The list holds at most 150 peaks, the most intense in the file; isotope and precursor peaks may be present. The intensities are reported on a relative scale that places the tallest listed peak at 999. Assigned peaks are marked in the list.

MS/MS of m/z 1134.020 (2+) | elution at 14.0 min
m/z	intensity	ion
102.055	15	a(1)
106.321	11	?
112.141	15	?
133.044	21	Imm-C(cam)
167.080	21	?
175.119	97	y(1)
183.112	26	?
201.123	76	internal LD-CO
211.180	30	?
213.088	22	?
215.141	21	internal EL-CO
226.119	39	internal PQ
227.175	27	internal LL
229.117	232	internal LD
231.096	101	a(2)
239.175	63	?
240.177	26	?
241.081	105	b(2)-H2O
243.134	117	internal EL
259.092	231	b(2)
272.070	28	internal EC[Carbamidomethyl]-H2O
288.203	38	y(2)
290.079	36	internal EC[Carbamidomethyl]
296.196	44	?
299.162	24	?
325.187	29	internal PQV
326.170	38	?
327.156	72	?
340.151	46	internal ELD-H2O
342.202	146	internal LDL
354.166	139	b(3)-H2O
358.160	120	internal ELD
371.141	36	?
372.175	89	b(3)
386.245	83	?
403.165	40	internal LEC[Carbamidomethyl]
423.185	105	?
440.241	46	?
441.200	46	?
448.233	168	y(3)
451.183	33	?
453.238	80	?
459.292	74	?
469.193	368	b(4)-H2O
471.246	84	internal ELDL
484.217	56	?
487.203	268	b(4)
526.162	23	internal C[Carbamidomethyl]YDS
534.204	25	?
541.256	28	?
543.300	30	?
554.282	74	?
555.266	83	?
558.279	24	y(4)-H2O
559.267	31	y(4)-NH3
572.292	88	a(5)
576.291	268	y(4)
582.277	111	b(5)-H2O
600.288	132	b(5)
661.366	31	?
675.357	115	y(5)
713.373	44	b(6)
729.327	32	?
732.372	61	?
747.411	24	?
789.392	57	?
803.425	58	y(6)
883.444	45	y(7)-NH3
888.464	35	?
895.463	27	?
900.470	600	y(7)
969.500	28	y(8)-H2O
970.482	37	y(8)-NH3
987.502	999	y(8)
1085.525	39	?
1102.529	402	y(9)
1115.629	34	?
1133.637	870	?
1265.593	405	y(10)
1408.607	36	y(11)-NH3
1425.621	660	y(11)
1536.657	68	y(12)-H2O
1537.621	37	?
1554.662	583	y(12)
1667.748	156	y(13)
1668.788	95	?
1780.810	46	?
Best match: EELDLLEC[Carbamidomethyl]YDSPQVQC[Carbamidomethyl]LR
Match confidence: very strong, 99%
Modified residues: carbamidomethylation on C8 and carbamidomethylation on C16 | Chemical formula: C95H151N25O35S2 | Cleavages seen: 16 of 17 | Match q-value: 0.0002

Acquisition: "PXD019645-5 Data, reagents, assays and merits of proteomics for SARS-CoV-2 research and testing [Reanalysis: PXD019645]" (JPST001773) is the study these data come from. Protease: trypsin. Source instrument: Orbitrap Fusion Lumos.